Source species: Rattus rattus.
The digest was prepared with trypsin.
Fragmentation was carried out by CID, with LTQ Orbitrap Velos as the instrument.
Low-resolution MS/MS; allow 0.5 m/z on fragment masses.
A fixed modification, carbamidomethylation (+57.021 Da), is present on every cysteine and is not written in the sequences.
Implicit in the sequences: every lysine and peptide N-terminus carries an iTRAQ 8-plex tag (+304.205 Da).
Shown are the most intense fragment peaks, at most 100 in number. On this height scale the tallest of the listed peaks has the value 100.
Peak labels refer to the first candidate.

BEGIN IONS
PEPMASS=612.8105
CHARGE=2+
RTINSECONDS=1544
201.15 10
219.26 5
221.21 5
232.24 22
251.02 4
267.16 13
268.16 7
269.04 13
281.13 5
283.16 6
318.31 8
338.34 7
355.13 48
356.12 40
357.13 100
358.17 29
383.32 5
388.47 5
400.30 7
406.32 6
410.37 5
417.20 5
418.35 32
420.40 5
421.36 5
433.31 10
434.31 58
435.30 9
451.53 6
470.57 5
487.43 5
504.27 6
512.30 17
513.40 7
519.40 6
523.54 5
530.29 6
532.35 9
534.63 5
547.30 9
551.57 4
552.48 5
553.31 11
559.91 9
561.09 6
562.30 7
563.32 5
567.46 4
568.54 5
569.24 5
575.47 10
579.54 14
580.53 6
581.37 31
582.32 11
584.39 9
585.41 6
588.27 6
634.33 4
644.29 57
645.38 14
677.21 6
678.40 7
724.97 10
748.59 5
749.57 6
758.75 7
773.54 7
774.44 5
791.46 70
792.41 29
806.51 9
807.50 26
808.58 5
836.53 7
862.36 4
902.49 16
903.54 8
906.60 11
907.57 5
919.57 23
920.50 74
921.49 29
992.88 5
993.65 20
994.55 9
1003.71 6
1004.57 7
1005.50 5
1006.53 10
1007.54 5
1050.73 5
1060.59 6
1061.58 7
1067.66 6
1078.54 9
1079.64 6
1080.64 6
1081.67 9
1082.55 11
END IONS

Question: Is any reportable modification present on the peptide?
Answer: No, none to report.

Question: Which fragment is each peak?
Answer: 232.24 -> y2 +GR | 418.35 -> y4 +GE | 547.30 -> y5 +E | 644.29 -> y6 +P | 791.46 -> y7 +F | 434.31 -> b1 +E | 581.37 -> b2 +F | 678.40 -> b3 +P | 807.50 -> b4 +E | 993.65 -> b6 +GE | 1050.73 -> b7 +G | 400.30 -> y4-H2O | 530.29 -> y5-NH3 | 773.54 -> y7-H2O | 406.32 -> a1 | 553.31 -> a2 | 836.53 -> a5 | 435.30 -> b1 13C | 582.32 -> b2 13C | 645.38 -> y6 13C | 792.41 -> y7 13C | 808.58 -> b4 13C | 994.55 -> b6 13C

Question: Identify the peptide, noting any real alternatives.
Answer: EFPEGEGR (confidence 0.99)